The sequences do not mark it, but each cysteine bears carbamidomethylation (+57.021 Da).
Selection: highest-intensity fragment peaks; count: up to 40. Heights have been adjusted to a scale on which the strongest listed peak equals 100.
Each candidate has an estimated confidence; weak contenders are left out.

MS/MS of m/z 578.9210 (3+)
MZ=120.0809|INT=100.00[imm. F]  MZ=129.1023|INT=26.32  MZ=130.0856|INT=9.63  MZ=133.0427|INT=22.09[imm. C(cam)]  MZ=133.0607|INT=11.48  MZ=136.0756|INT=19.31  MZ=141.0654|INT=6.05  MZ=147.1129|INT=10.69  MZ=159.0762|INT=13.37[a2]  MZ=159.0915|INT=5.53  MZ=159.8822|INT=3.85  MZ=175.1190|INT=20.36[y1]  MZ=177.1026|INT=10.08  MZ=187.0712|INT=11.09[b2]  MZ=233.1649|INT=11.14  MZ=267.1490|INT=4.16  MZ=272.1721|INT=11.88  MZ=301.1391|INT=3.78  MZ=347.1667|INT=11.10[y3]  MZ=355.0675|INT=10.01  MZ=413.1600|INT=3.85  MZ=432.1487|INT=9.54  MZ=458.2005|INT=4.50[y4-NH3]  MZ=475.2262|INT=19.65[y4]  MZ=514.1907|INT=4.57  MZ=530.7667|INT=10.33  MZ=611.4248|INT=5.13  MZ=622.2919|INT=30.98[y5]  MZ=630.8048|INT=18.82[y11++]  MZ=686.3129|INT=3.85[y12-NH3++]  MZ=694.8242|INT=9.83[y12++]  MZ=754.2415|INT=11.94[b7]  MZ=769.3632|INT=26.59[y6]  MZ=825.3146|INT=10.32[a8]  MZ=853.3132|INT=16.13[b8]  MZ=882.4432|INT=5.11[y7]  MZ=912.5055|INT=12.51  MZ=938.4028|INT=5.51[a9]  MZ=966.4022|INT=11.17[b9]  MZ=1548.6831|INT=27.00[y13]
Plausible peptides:
- GECQAEGVLFFQGDR with a sodium ion in place of a proton (+21.982 Da); the site is not settled | very likely, 90%
Neutral mass: 1733.741 Da

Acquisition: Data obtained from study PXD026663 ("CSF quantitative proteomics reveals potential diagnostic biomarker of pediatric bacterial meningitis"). Source organism: Homo sapiens. Enzyme used for proteolysis: trypsin. MS/MS acquired on Q Exactive. Fragment m/z values are singly charged equivalents where a charge could be assigned, and as recorded otherwise.